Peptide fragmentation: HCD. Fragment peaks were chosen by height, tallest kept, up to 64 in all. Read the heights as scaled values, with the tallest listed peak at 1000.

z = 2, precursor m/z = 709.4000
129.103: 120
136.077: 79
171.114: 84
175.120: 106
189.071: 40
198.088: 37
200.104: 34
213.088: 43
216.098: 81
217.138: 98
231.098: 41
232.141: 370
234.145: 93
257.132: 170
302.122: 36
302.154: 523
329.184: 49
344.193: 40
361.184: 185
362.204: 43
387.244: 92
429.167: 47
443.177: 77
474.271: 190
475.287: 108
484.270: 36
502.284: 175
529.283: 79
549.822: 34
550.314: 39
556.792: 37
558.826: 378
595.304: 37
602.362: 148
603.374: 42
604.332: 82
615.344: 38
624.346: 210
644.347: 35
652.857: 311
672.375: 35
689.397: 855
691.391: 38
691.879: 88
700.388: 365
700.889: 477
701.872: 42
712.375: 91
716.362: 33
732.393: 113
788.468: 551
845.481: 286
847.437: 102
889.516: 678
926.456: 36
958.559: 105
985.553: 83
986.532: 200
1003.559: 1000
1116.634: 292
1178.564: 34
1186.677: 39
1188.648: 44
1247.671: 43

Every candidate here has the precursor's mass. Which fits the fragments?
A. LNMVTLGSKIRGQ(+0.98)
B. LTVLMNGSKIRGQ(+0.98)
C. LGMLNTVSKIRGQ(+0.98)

It's C: LGMLNTVSKIRGQ(+0.98).

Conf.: high
Assignments:
| m/z | ion |
|---|---|
| 171.114 | b(2) |
| 189.071 | internal-GM |
| 198.088 | internal-NT-H2O |
| 216.098 | internal-NT |
| 302.154 | b(3) |
| 329.184 | internal-LNT |
| 361.184 | y(3) |
| 474.271 | y(4) |
| 502.284 | y(9)(2+) |
| 529.283 | b(5) |
| 549.822 | y(10)-H2O(2+) |
| 550.314 | y(10)-NH3(2+) |
| 558.826 | y(10)(2+) |
| 602.362 | y(5) |
| 615.344 | y(11)-H2O(2+) |
| 624.346 | y(11)(2+) |
| 644.347 | y(12)-NH3(2+) |
| 652.857 | y(12)(2+) |
| 672.375 | y(6)-NH3 |
| 689.397 | y(6) |
| 700.388 | precursor-H2O(2+) |
| 700.889 | precursor-NH3(2+) |
| 712.375 | b(7)-NH3 |
| 788.468 | y(7) |
| 889.516 | y(8) |
| 985.553 | y(9)-H2O |
| 986.532 | y(9)-NH3 |
| 1003.559 | y(9) |
| 1116.634 | y(10) |